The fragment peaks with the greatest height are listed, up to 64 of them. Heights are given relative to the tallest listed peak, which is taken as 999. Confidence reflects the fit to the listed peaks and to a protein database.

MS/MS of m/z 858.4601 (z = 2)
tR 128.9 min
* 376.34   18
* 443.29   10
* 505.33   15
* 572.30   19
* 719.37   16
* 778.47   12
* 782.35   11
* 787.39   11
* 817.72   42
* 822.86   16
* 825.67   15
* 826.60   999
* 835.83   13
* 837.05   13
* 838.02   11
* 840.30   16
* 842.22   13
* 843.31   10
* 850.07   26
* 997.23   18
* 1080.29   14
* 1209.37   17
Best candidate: [TMT6plex]-NVEM[Oxidation]FMTIEK[TMT6plex] [50%] or [TMT6plex]-NVEMFM[Oxidation]TIEK[TMT6plex] [40%]
Protein: SWI/SNF complex subunit SMARCC2 (SMARCC2, Q8TAQ2)
Position in protein: 120-129
Species: Homo sapiens
Observed mass: 1714.906 Da
Peaks accounted for (best match): none

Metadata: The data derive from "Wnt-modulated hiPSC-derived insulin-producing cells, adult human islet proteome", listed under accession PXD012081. This sample is of Homo sapiens origin. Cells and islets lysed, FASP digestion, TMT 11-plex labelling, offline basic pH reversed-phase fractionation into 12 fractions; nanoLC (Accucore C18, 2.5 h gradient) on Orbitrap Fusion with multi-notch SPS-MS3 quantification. Experimental condition: run type: fraction series; material: hiPSC-derived pancreatic endocrine cells and adult pancreatic islets (mixed in TMT pool); extract: basic pH reversed-phase peptide fraction. Proteins were digested with trypsin. Data were collected with CID fragmentation on Orbitrap Fusion. Fragments were measured at unit resolution, so match them within 0.5 m/z.